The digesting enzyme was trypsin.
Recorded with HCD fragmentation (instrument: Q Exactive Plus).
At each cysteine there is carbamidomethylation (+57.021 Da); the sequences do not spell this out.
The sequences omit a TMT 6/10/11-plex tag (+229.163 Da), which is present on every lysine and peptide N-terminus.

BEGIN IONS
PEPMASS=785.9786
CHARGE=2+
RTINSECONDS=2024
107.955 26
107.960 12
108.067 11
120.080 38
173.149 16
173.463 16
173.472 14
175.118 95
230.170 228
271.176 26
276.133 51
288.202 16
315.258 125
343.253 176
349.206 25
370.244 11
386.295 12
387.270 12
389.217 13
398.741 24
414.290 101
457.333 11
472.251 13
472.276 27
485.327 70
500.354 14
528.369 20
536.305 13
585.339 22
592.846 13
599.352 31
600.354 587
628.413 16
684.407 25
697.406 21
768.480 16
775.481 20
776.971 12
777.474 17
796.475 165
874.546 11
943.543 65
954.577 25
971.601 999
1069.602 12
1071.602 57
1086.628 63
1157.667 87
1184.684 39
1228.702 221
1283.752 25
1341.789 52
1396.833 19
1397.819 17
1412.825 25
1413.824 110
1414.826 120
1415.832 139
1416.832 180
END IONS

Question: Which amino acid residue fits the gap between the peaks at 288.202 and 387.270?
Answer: Observed difference: 99.068. Matching residue: valine (V). Residue mass: 99.068.

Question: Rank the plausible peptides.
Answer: IAADPVFQLVLR - 0.99

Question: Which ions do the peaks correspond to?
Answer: 971.601 y8; 600.354 b4; 230.170 whole tag; 1228.702 y11; 343.253 b1; 796.475 b6; 315.258 a1; 414.290 b2; 175.118 y1; 1157.667 y10; 485.327 b3; 943.543 b7; 1086.628 y9; 1071.602 b8; 276.133 FQ internal; 1184.684 b9; 120.080 imm F; 271.176 y2-NH3; 1283.752 b10; 954.577 y8-NH3; 684.407 PVFQLV internal; 585.339 PVFQL internal; 697.406 b5; 775.481 y6; 1396.833 b11; 777.474 parent-H2O 2+ iso1; 628.413 y5; 288.202 y2; 768.480 a6; 500.354 y4; 389.217 FQL internal; 472.251 PVFQ internal; 387.270 y3; 776.971 parent-H2O 2+; 386.295 a2; 1069.602 y9-NH3; 457.333 a3; 370.244 y3-NH3; 874.546 y7

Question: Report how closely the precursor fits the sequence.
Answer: Error in ppm: -1.2 (calculated m/z 785.9796).

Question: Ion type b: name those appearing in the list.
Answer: b1, b2, b3, b4, b5, b6, b7, b8, b9, b10 and b11.

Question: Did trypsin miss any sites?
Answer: Missed cleavages: none.

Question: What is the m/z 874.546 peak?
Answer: m/z 874.546 is y7: the last 7 residues (VFQLVLR), charge 1+.